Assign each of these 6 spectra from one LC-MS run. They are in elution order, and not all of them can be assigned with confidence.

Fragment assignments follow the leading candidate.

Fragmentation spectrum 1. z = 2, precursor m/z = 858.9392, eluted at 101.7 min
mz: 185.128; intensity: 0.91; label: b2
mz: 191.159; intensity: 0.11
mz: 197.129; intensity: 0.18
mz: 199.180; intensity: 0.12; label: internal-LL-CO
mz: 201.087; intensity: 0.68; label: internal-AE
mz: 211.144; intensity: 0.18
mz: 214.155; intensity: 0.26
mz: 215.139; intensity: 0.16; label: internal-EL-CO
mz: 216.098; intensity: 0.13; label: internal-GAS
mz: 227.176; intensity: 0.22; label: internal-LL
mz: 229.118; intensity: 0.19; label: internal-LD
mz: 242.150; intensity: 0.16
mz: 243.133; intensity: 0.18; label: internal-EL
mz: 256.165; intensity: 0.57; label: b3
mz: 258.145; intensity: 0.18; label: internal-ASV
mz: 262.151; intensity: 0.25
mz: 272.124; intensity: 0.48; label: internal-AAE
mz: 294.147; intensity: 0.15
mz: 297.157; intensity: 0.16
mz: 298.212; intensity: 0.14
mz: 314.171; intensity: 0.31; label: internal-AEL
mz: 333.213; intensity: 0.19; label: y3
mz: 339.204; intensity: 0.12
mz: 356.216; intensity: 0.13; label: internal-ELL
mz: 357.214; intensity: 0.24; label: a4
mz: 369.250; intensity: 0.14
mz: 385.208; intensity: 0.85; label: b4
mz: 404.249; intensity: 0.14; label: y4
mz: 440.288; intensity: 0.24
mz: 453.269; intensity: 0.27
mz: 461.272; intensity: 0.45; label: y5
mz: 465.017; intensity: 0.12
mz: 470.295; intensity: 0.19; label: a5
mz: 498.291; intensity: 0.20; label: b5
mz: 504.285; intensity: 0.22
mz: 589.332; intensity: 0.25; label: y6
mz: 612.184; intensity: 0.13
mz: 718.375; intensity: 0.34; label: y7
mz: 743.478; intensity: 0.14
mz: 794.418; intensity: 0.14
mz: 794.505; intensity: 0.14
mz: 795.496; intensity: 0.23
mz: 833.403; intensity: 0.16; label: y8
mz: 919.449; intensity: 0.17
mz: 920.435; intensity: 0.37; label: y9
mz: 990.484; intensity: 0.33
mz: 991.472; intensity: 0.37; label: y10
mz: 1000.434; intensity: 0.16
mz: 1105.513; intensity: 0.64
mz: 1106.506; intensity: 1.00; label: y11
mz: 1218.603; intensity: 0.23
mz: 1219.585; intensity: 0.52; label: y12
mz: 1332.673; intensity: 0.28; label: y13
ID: LAAELLDASN[+0.9840]EQGASVK
Conf.: near certain
Alternatives: none in contention
PTMs: deamidation on N10
Calculated monoisotopic mass: 1715.8578 Da
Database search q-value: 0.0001

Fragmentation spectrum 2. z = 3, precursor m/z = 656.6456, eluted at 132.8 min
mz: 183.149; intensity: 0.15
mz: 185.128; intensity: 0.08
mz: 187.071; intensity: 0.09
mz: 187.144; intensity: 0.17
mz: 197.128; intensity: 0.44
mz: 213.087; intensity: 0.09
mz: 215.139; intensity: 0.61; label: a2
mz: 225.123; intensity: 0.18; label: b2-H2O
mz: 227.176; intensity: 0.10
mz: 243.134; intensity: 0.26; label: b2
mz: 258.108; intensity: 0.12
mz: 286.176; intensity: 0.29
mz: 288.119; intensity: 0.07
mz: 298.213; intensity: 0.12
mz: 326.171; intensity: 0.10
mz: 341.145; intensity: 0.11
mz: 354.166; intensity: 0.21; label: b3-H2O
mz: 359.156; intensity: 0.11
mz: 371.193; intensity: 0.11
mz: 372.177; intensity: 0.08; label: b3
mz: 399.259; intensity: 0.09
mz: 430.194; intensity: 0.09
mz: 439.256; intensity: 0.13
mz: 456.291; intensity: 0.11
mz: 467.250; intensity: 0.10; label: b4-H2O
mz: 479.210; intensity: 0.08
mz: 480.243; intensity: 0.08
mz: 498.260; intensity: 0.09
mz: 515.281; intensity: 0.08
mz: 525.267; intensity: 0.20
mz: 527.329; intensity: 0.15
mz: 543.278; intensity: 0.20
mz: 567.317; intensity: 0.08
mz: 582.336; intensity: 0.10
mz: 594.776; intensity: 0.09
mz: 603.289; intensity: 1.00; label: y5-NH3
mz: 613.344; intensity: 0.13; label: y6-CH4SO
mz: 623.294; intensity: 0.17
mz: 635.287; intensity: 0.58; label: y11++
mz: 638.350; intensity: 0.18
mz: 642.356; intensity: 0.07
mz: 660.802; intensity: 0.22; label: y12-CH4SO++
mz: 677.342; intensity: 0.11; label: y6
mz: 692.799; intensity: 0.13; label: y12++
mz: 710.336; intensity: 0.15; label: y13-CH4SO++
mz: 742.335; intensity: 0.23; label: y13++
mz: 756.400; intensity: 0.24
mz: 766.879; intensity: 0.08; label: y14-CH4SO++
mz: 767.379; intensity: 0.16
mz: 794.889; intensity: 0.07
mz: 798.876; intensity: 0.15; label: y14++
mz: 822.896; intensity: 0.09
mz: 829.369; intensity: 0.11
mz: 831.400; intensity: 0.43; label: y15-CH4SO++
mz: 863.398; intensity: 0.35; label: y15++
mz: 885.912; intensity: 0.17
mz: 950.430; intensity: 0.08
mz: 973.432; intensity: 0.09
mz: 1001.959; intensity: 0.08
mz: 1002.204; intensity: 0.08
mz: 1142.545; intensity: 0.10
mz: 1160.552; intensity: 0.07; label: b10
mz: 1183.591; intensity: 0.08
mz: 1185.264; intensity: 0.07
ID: EIELVDPVENMGAQM[+15.9949]VR with a sodium ion in place of a proton (+21.982 Da) (unlocalised)
Conf.: long shot
Alternatives: EIELVDPVENM[+15.9949]GAQMVR with a sodium ion in place of a proton (+21.982 Da) (unlocalised) - long shot

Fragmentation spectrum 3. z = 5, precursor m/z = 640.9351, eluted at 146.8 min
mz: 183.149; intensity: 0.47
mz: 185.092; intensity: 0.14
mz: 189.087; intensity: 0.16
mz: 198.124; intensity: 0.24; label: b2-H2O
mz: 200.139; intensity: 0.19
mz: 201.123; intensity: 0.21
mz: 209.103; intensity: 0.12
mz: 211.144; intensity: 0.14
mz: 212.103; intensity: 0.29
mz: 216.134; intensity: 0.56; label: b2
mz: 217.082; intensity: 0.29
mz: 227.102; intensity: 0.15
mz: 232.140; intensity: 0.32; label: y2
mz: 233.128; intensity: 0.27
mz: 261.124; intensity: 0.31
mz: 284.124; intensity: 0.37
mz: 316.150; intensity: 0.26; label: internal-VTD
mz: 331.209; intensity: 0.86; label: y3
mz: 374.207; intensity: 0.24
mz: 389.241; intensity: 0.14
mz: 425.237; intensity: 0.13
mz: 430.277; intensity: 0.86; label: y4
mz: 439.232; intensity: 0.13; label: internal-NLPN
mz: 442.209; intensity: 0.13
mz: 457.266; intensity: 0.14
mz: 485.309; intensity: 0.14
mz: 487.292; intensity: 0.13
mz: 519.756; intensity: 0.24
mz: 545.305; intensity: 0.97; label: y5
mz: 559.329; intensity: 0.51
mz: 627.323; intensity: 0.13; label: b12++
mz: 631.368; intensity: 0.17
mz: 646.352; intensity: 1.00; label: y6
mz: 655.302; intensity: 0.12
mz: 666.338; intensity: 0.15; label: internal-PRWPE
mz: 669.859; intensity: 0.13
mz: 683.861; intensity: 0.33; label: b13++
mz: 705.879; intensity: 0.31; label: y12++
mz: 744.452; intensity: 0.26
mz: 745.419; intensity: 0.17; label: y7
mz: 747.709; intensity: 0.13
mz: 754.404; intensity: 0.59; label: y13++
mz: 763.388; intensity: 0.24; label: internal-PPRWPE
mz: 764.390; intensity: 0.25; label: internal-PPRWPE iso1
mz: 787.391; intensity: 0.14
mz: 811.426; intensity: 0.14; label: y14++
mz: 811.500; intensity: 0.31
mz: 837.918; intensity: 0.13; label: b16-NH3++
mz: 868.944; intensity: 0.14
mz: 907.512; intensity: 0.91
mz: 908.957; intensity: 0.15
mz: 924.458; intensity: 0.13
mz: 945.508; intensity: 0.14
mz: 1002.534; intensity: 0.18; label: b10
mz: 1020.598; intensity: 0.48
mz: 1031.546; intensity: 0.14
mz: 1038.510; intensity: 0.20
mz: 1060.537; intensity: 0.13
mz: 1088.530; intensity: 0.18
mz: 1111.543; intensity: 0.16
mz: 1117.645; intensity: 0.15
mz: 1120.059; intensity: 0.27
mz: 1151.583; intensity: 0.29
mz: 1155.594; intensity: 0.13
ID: SKPSTMSLVAHNLPNNPPRWPEVTDVVGR as its M+2 isotope
Conf.: toss-up
Alternatives: SKPSTMSLVAHNLPN[+0.9840]NPPRWPEVTDVVGR as its M+1 isotope - toss-up

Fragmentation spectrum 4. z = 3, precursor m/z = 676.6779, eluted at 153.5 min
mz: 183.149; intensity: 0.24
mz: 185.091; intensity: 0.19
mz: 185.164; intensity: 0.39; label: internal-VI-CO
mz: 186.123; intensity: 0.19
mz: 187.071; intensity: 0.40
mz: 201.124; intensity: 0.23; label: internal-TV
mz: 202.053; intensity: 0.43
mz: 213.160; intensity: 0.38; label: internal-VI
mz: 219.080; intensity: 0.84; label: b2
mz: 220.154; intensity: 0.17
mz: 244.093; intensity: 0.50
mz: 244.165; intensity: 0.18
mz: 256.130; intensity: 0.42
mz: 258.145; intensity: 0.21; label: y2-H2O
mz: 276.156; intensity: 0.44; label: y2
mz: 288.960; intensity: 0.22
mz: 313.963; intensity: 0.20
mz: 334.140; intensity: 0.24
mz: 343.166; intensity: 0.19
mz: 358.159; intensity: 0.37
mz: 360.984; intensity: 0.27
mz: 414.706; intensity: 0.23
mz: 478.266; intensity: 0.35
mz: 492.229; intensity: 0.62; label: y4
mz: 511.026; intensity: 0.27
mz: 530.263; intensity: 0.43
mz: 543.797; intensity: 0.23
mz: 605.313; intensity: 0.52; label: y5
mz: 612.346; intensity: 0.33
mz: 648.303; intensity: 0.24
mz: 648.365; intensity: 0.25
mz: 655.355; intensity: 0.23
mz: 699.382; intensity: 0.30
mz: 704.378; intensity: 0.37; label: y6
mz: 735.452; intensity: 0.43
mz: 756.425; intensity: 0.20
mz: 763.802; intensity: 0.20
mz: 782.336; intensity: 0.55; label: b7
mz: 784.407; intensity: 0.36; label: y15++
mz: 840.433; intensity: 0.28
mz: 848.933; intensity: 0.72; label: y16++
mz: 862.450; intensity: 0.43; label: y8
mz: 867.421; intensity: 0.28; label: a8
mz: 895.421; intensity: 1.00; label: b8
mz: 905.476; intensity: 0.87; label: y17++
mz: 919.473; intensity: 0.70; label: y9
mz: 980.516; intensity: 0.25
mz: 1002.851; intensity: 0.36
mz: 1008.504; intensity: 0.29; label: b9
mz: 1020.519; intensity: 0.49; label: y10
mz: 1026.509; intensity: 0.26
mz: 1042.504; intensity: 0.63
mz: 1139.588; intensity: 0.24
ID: AM[+15.9949]LEDIAILTGGTVISEEK with a sodium ion in place of a proton (+21.982 Da); the site is not settled
Conf.: very likely
Alternatives: none in contention

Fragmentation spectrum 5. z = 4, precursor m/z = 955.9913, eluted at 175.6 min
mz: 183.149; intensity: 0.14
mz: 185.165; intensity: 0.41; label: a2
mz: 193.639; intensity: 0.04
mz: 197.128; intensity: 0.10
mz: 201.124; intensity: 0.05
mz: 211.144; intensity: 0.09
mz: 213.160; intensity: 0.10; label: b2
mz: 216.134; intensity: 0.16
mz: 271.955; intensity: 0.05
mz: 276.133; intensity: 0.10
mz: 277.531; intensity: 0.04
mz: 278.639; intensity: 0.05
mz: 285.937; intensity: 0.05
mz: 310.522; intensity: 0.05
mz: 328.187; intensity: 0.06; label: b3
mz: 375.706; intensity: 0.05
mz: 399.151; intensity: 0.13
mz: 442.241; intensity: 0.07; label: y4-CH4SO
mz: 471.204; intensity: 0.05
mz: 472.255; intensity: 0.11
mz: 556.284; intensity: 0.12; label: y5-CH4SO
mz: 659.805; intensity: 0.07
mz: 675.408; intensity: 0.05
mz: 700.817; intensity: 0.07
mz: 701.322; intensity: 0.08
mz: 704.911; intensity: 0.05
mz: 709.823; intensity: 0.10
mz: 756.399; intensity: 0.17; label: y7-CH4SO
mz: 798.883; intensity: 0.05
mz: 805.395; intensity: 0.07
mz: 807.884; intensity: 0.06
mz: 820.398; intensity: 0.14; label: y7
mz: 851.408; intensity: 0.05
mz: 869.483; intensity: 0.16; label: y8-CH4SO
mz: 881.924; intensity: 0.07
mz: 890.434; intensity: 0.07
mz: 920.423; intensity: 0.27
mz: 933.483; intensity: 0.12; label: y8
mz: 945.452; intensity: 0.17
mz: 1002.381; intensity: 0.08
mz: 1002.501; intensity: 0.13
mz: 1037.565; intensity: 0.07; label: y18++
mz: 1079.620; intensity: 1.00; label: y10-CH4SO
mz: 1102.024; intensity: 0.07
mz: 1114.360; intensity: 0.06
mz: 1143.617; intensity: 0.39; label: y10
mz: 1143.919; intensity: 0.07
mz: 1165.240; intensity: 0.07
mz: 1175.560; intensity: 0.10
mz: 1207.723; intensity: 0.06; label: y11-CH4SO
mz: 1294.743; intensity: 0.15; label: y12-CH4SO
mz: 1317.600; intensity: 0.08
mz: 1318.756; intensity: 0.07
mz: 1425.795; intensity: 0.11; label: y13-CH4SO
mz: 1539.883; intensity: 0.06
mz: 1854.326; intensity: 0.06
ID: VIDPGEDLHRDPWNTPVFQIMSKPIISINPSM[+15.9949]R as its M+2 isotope
Conf.: toss-up
Alternatives: none in contention

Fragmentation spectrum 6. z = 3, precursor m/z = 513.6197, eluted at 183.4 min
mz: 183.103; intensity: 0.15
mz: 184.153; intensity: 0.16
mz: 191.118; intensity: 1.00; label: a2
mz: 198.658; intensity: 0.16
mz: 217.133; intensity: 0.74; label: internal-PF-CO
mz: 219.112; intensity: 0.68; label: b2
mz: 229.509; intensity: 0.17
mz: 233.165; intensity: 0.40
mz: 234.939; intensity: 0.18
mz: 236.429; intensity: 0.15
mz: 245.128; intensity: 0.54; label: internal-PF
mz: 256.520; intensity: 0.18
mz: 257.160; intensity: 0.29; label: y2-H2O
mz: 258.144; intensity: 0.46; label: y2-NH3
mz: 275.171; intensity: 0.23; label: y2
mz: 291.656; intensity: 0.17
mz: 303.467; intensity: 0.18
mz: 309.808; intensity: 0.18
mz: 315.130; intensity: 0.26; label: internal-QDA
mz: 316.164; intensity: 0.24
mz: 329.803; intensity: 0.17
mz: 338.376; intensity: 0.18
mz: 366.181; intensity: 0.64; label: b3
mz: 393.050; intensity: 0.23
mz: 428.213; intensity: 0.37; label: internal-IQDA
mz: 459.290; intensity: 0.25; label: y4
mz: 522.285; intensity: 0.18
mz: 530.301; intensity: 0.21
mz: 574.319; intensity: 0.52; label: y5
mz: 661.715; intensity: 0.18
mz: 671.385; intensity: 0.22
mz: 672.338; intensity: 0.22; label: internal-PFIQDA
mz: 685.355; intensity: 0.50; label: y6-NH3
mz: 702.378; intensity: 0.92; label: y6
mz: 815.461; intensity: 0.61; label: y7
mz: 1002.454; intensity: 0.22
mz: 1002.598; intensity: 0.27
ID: AFFLPFIQDALQK as its M+1 isotope
Conf.: near certain
Alternatives: none in contention
PTMs: none
Calculated monoisotopic mass: 1536.8341 Da
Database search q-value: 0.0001

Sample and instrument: The sample was obtained from Chlorobaculum tepidum TLS. Recorded for this sample: material: whole cell lysate; time: 40 hours post incubation. For digestion, trypsin was used. Fragmentation = HCD.